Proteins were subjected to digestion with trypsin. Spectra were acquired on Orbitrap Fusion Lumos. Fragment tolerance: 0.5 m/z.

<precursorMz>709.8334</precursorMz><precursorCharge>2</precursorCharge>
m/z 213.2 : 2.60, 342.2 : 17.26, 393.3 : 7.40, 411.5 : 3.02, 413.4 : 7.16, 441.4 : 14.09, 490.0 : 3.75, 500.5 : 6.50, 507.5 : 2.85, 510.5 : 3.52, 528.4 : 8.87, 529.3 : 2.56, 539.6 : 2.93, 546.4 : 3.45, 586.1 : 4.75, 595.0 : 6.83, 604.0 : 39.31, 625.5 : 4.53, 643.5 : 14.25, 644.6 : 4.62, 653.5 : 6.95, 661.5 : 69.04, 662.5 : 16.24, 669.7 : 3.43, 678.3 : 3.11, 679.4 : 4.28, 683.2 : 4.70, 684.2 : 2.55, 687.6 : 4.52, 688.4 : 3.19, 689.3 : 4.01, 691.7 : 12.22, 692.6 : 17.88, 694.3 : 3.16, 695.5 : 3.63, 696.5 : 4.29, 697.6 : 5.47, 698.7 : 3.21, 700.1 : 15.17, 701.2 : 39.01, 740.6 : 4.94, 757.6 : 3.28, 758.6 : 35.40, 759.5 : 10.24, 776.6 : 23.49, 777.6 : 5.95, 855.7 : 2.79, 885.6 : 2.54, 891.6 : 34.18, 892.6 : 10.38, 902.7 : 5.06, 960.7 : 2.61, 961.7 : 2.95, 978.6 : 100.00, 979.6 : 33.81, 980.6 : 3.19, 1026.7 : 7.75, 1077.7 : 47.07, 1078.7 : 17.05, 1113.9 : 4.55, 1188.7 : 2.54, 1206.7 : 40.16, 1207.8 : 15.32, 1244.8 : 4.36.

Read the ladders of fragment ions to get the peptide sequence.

At charge 2+, a precursor m/z of 709.8334 gives a neutral mass of 1417.652 Da.

The y ions, taken from the C-terminus, build up from water plus a proton (19.018):
y(n) 393.3: +374.3 = a stretch that the mass alone does not identify
y(n) 507.5: +114.2 = N
y(n) 661.5: +154.0 = perhaps G + P (order unknown)
y(n) 776.6: +115.1 = D
y(n) 891.6: +115.0 = D
y(n) 978.6: +87.0 = S
y(n) 1077.7: +99.1 = V
y(n) 1206.7: +129.0 = E
Last y -> MH+ (whole peptide): 212.0 = perhaps D + P, or L/I + V (order unknown)

The b ions, taken from the N-terminus, build up from a proton (1.007):
b2 213.2: +212.2 = perhaps D + P, or L/I + V (order unknown)
b3 342.2: +129.0 = E
b4 441.4: +99.2 = V
b5 528.4: +87.0 = S
b6 643.5: +115.1 = D
b7 758.6: +115.1 = D
b8 855.7: +97.1 = P
b10 1026.7: +171.0 = perhaps G + N (order unknown)
b12 1244.8: +218.1 = perhaps A + F, or A + M(+15.99), or C + D, or M + S (order unknown)
The whole peptide (MH+ - H2O) lies 155.8 above the last b ion, matching R

b 855.7 plus y 507.5 differs from the neutral mass plus two protons by 56.5 = G

So far the sequence reads (212.2 Da)EVSDDPGN(218.1 Da)R, with masses in place of the unread parts.

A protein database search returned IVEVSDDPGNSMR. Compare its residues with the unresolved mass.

IV accounts for the 212.2 gap (calc. 212.152).
SM accounts for the 218.1 gap (calc. 218.073).
Calculated mass 1417.651 Da; observed 1417.652 Da.

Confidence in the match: firm
Peaks accounted for:
ion	m/z
b2	213.2
b3	342.2
y3	393.3
a4	413.4
b4	441.4
y9^2+	490.0
a5	500.5
y4	507.5
b5-H2O	510.5
b5	528.4
b5 iso1	529.3
y10^2+	539.6
y5-H2O	546.4
y11^2+	604.0
b6-H2O	625.5
b6	643.5
y12^2+	653.5
y6	661.5
y6 iso1	662.5
prec-H2O^2+	701.2
b7-H2O	740.6
b7	758.6
y7	776.6
y7 iso1	777.6
b8	855.7
y8	891.6
y8 iso1	892.6
y9-H2O	960.7
y9	978.6
y9 iso1	979.6
b10	1026.7
y10	1077.7
y10 iso1	1078.7
y11-H2O	1188.7
y11	1206.7
y11 iso1	1207.8
b12	1244.8